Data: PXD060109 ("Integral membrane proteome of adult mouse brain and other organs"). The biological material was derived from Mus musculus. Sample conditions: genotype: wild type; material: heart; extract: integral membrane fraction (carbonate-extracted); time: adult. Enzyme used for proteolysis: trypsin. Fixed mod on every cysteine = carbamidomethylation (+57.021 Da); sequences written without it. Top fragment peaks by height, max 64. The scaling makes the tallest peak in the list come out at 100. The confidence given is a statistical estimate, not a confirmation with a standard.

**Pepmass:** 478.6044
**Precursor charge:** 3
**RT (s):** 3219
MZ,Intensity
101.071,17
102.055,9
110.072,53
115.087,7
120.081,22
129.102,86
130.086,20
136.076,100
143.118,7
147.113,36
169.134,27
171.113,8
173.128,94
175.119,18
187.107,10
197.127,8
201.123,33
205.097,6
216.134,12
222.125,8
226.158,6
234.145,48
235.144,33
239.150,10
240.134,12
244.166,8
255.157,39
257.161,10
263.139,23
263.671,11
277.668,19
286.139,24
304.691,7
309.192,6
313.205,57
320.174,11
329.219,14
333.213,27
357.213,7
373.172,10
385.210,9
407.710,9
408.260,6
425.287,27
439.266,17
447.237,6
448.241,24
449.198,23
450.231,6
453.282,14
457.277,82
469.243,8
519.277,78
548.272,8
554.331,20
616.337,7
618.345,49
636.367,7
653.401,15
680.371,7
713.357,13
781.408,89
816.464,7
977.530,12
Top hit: TVKQPVYVADVSK
Probability correct: 99%
Mods: none; Chemical formula: C65H108N16O20; Calculated monoisotopic mass: 1432.7926 Da; Precursor mass error: -0.8 ppm; From protein: NADH dehydrogenase [ubiquinone] 1 alpha subcomplex subunit 9, mitochondrial (Ndufa9, Q9DC69); Position in protein: 235-247; Species: Mus musculus; Neutral mass: 1432.791 Da
Annotation: [(136.076, "imm Y"), (173.128, "a(2)"), (781.408, "y(7)"), (129.102, "y(1)-H2O"), (457.277, "b(4)"), (519.277, "y(5)"), (618.345, "y(6)"), (234.145, "y(2)"), (147.113, "y(1)"), (201.123, "b(2)"), (235.144, "internal VY-CO"), (333.213, "y(3)"), (169.134, "internal PV-CO"), (286.139, "internal VAD"), (448.241, "y(4)"), (263.139, "internal VY"), (554.331, "b(5)"), (130.086, "y(1)-NH3"), (277.668, "b(5)^2"), (101.071, "imm Q"), (439.266, "b(4)-H2O"), (653.401, "b(6)"), (453.282, "internal VKQP"), (329.219, "b(3)"), (977.530, "y(9)"), (216.134, "y(2)-H2O"), (187.107, "internal VS"), (257.161, "internal KQ"), (373.172, "internal ADVS"), (385.210, "internal VADV"), (197.127, "internal PV"), (171.113, "internal VA"), (636.367, "b(6)-NH3"), (816.464, "b(7)"), (143.118, "internal VA-CO")]